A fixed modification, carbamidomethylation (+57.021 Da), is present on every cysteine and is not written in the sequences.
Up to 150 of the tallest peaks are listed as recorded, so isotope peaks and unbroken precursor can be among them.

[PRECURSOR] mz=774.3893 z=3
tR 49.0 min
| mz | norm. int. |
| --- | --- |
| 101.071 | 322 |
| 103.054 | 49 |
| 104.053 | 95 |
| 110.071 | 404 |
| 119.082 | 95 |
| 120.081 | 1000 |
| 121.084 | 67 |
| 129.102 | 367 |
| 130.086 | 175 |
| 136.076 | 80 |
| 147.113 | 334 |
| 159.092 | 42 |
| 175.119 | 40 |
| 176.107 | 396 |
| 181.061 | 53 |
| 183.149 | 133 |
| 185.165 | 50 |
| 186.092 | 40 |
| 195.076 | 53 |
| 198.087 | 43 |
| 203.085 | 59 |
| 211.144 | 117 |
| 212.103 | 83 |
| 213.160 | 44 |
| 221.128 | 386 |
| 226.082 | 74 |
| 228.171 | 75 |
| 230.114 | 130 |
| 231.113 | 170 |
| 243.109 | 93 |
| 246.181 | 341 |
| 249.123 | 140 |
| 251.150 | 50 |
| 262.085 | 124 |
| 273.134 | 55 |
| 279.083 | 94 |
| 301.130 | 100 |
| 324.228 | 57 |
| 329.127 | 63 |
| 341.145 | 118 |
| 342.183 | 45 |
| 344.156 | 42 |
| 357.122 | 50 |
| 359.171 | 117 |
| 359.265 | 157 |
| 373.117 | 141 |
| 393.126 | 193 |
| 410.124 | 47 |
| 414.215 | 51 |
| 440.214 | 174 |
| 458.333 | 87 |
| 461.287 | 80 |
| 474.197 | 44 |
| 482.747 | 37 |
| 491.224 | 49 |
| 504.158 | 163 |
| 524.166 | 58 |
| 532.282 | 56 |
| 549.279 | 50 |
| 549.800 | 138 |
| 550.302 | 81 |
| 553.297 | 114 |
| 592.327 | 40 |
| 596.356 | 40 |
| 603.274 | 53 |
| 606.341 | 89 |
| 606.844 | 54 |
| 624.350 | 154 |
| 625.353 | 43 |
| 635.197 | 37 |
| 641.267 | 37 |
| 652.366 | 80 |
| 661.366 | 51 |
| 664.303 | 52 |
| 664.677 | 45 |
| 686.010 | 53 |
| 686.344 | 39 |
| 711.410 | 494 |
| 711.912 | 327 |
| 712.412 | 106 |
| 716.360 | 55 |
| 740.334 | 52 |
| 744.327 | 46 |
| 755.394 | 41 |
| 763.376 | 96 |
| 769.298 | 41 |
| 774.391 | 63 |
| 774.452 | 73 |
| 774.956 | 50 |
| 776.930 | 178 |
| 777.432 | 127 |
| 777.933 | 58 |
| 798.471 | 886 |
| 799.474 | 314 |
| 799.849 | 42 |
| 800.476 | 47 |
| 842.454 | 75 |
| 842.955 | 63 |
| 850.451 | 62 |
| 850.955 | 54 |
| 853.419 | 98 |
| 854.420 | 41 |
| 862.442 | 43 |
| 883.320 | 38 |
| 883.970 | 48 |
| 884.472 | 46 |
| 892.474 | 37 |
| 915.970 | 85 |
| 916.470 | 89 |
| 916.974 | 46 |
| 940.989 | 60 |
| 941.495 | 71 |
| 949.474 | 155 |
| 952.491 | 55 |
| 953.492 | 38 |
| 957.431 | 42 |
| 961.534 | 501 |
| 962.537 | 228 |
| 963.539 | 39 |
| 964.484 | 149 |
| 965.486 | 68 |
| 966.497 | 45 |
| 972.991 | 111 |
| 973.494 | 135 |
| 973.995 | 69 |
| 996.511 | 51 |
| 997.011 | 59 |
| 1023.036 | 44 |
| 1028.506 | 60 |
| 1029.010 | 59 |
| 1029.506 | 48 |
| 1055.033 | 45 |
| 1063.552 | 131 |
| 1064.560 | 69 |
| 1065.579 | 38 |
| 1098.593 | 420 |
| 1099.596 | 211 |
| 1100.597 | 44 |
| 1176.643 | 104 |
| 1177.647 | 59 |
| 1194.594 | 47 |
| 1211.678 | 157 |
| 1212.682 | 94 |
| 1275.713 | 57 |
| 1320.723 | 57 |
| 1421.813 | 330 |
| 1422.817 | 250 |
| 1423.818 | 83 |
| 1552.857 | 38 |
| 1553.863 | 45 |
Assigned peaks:
y1+ +K: 147.113
y2+ +V: 246.181
y3+ +I: 359.265
y4+ +V: 458.333
y7+ +PNE: 798.471
y8+ +Y: 961.534
y9+ +H: 1098.593
y9++: 549.800
y10+ +I: 1211.678
y10++: 606.341
y12+ +PI: 1421.813
y12++: 711.410
y13+ +M: 1552.857
y13++: 776.930
y14++ +M(+15.99): 850.451
y15++ +M: 915.970
y16++ +N: 972.991
b2+ +FT: 249.123
b4+ +QN: 491.224
b6+ +MM(+15.99): 769.298
y1-H2O+: 129.102
y1-NH3+: 130.086
y2-H2O+: 228.171
y15-CH4SO++: 883.970
y16-CH4SO++: 940.989
y16-NH3++: 964.484
y17-NH3++: 1028.506
b2-H2O+: 231.113
b3-H2O+: 359.171
b4-NH3+: 474.197
b7-NH3+: 883.320
a2+: 221.128
prec+++: 774.391
internal-PI-CO: 183.149
internal-VI-CO: 185.165
internal-PI: 211.144
internal-PN: 212.103
internal-VI: 213.160
internal-TQ: 230.114
internal-QN: 243.109
internal-IH: 251.150
internal-HY-CO: 273.134
internal-MM(+15.99): 279.083
internal-HY: 301.130
internal-PII: 324.228
internal-PNE: 341.145
internal-MPI: 342.183
internal-TQN: 344.156
internal-NMM(+15.99): 393.126
internal-MM(+15.99)M: 410.124
internal-IHY: 414.215
internal-PNEV: 440.214
internal-PIIH: 461.287
internal-NMM(+15.99)M: 524.166
internal-PNEVI: 553.297
internal-PIIHY: 624.350
internal-PNEVIV: 652.366
Imm-Q: 101.071
Imm-M: 104.053
Imm-H: 110.071
Imm-F: 120.081
Imm-Y: 136.076
Imm-F isotope: 121.084
y9++ isotope: 550.302
y10++ isotope: 606.844
internal-PIIHY isotope: 625.353
y12++ isotope: 711.912
y12++ 2nd isotope: 712.412
y13++ isotope: 777.432
y13++ 2nd isotope: 777.933
y7+ isotope: 799.474
y7+ 2nd isotope: 800.476
y14++ isotope: 850.955
y15-CH4SO++ isotope: 884.472
y15++ isotope: 916.470
y15++ 2nd isotope: 916.974
y16-CH4SO++ isotope: 941.495
y8+ isotope: 962.537
y8+ 2nd isotope: 963.539
y16++ isotope: 973.494
y16++ 2nd isotope: 973.995
y17-NH3++ isotope: 1029.010
y17-NH3++ 2nd isotope: 1029.506
y9+ isotope: 1099.596
y9+ 2nd isotope: 1100.597
y10+ isotope: 1212.682
y12+ isotope: 1422.817
y12+ 2nd isotope: 1423.818
y13+ isotope: 1553.863
Putative peptide: FTQNMM(+15.99)MPIIHYPNEVIVK
Match confidence: leaning, 65%
Also possible: FTQNM(+15.99)MMPIIHYPNEVIVK - doubtful, 30%
From protein: NAD(P)H oxidoreductase RTN4IP1, mitochondrial (RTN4IP1, Q8WWV3) | Position in protein: 59-77 | Organism: Homo sapiens | Observed mass: 2320.146 Da

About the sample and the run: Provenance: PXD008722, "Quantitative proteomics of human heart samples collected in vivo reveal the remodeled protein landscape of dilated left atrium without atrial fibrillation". Sample: Homo sapiens. Sample details: material: right atrium biopsy; clinical group: mitral valve regurgitation; fraction: 5. The sample was digested using trypsin. The instrument was Q Exactive, and the fragmentation method was HCD.